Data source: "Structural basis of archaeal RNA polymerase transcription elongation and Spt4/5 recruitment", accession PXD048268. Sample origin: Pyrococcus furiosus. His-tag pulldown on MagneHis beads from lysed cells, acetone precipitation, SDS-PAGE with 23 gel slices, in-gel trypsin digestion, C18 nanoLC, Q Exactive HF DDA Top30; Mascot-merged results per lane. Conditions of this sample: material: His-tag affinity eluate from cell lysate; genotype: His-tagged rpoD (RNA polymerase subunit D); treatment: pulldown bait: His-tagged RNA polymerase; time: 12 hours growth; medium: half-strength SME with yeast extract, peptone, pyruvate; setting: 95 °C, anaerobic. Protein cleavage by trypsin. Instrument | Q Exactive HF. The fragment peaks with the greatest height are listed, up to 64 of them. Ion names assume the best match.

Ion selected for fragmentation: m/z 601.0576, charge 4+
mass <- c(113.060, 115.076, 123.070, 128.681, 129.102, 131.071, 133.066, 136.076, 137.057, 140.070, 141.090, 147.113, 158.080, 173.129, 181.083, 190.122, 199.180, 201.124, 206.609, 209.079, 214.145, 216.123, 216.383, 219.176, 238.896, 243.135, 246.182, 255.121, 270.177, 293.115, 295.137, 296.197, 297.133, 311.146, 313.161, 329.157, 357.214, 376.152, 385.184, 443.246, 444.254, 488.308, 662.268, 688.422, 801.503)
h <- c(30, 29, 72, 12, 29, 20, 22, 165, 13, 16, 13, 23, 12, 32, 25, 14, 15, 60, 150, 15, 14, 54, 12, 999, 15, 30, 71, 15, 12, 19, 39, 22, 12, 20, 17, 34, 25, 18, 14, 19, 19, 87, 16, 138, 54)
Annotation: 147.113: y1+ +K | 246.182: y2+ +V | 488.308: y4+ +LE | 688.422: y6+ +SI | 801.503: y7+ +L | 129.102: y1-H2O+ | 357.214: y3-H2O+ | 376.152: b3-H2O+ | 443.246: internal SILE | 136.076: Y immonium
Likeliest peptide: ETYEGTYDKDEGVILSILEVK
Confidence: 90%
Elemental formula: C107H169N23O39
Theoretical neutral mass: 2400.1948 Da
Share of listed intensity explained: 25%
Bonds covered: 5 of 20
Organism: Pyrococcus furiosus
Observed mass: 2400.201 Da
Order not fixed by the main ion series: E1-I14, S16-I17, L18-E19